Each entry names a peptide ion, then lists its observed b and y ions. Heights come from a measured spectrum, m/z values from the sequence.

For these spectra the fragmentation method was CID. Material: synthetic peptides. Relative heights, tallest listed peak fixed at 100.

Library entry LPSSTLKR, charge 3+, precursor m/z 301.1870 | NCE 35
211.144 → 2 [b2]
346.208 → 15 [y6^2+]
394.735 → 100 [y7^2+]

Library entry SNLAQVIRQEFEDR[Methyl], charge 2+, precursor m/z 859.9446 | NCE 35
304.162 → 17 [y2]
315.166 → 6 [b3]
386.203 → 4 [b4]
433.204 → 2 [y3]
497.241 → 3 [y7^2+]
505.791 → 2 [b9^2+]
514.262 → 3 [b5]
553.783 → 2 [y8^2+]
570.312 → 1 [b10^2+]
580.273 → 24 [y4]
603.317 → 4 [y9^2+]
613.330 → 7 [b6]
667.347 → 3 [y10^2+]
702.865 → 4 [y11^2+]
708.367 → 6 [b12^2+]
709.315 → 10 [y5]
726.414 → 8 [b7]
759.407 → 5 [y12^2+]
765.881 → 2 [b13^2+]
816.429 → 4 [y13^2+]
837.374 → 21 [y6]
882.516 → 11 [b8]
993.475 → 3 [y7]
1010.574 → 6 [b9]
1106.559 → 1 [y8]
1139.617 → 38 [b10]
1286.685 → 9 [b11]
1415.728 → 51 [b12]
1530.755 → 100 [b13]

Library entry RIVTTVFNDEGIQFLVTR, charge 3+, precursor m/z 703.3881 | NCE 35
244.663 → 2 [y4^2+]
276.167 → 33 [y2]
369.261 → 7 [b3]
375.235 → 65 [y3]
382.227 → 6 [y6^2+]
409.250 → 4 [b7^2+]
438.769 → 3 [y7^2+]
466.272 → 2 [b8^2+]
467.279 → 3 [y8^2+]
470.309 → 6 [b4]
488.319 → 27 [y4]
523.785 → 6 [b9^2+]
531.801 → 7 [y9^2+]
571.356 → 9 [b5]
588.306 → 23 [b10^2+]
589.314 → 14 [y10^2+]
616.817 → 18 [b11^2+]
635.388 → 43 [y5]
646.336 → 8 [y11^2+]
670.425 → 38 [b6]
673.359 → 59 [b12^2+]
719.870 → 11 [y12^2+]
737.388 → 29 [b13^2+]
763.446 → 71 [y6]
769.404 → 5 [y13^2+]
810.923 → 47 [b14^2+]
817.493 → 17 [b7]
819.928 → 6 [y14^2+]
867.465 → 100 [b15^2+]
870.452 → 3 [y15^2+]
876.530 → 12 [y7]
916.999 → 32 [b16^2+]
919.986 → 6 [y16^2+]
931.536 → 10 [b8]
933.552 → 37 [y8]
967.523 → 35 [b17^2+]
976.528 → 2 [y17^2+]
1046.563 → 5 [b9]
1062.594 → 8 [y9]
1175.605 → 6 [b10]
1177.621 → 5 [y10]
1232.627 → 13 [b11]
1291.664 → 2 [y11]
1345.711 → 6 [b12]

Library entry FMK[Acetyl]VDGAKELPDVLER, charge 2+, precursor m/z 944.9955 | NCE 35
279.116 → 1 [b2]
304.162 → 2 [y2]
417.246 → 8 [y3]
449.222 → 47 [b3]
516.314 → 54 [y4]
548.290 → 7 [b4]
581.302 → 1 [b10^2+]
613.841 → 11 [y11^2+]
629.829 → 2 [b11^2+]
631.341 → 5 [y5]
663.317 → 14 [b5]
671.354 → 4 [y12^2+]
687.342 → 2 [b12^2+]
720.339 → 4 [b6]
720.888 → 4 [y13^2+]
728.394 → 82 [y6]
791.376 → 15 [b7]
805.941 → 42 [y14^2+]
841.478 → 56 [y7]
857.940 → 1 [b15^2+]
871.461 → 14 [y15^2+]
919.471 → 5 [b8]
970.520 → 56 [y8]
1048.513 → 24 [b9]
1098.615 → 55 [y9]
1161.597 → 43 [b10]
1169.652 → 12 [y10]
1226.674 → 100 [y11]
1258.650 → 2 [b11]
1341.701 → 61 [y12]
1373.677 → 39 [b12]
1440.769 → 26 [y13]
1472.745 → 6 [b13]
1585.829 → 2 [b14]
1610.875 → 4 [y14]
1714.872 → 8 [b15]

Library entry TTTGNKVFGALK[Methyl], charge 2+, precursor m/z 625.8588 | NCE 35
203.103 → 3 [b2]
274.213 → 5 [y2]
324.708 → 1 [y6^2+]
345.250 → 1 [y3]
388.755 → 3 [y7^2+]
402.271 → 12 [y4]
445.777 → 3 [y8^2+]
474.287 → 11 [y9^2+]
475.215 → 3 [b5]
524.811 → 100 [y10^2+]
545.798 → 2 [b11^2+]
549.340 → 37 [y5]
575.335 → 21 [y11^2+]
603.310 → 6 [b6]
648.408 → 40 [y6]
702.378 → 8 [b7]
776.503 → 18 [y7]
849.446 → 4 [b8]
890.546 → 11 [y8]
906.468 → 1 [b9]
947.567 → 22 [y9]
977.505 → 4 [b10]
1048.615 → 24 [y10]
1090.589 → 8 [b11]

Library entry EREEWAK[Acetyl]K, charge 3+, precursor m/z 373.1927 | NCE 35
147.113 → 7 [y1]
159.113 → 5 [y2^2+]
194.631 → 9 [y3^2+]
272.622 → 3 [b4^2+]
286.151 → 2 [b2]
287.671 → 31 [y4^2+]
317.218 → 47 [y2]
365.661 → 9 [b5^2+]
388.255 → 100 [y3]
401.180 → 5 [b6^2+]
416.714 → 1 [y6^2+]
486.233 → 5 [b7^2+]
494.764 → 2 [y7^2+]
544.236 → 5 [b4]
574.335 → 17 [y4]

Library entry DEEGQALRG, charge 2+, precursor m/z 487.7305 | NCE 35
232.140 → 48 [y2]
245.077 → 59 [b2]
345.224 → 35 [y3]
365.696 → 12 [y7^2+]
374.119 → 37 [b3]
416.262 → 62 [y4]
430.217 → 4 [y8^2+]
431.141 → 11 [b4]
450.215 → 100 [b8^2+]
544.320 → 17 [y5]
559.199 → 24 [b5]
601.342 → 85 [y6]
630.237 → 19 [b6]
730.384 → 91 [y7]
743.321 → 33 [b7]

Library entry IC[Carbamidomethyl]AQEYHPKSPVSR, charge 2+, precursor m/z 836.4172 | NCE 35
274.122 → 1 [b2]
345.159 → 1 [b3]
458.272 → 14 [y4]
473.218 → 1 [b4]
535.791 → 1 [y9^2+]
545.304 → 16 [y5]
600.312 → 1 [y10^2+]
602.260 → 3 [b5]
656.311 → 1 [b11^2+]
664.341 → 3 [y11^2+]
673.399 → 4 [y6]
699.860 → 12 [y12^2+]
765.324 → 5 [b6]
770.452 → 100 [y7]
779.875 → 11 [y13^2+]
902.383 → 43 [b7]
907.511 → 29 [y8]
999.435 → 1 [b8]
1070.574 → 20 [y9]
1127.530 → 10 [b9]
1199.617 → 7 [y10]
1214.562 → 2 [b10]
1327.675 → 2 [y11]
1398.712 → 4 [y12]
1497.715 → 1 [b13]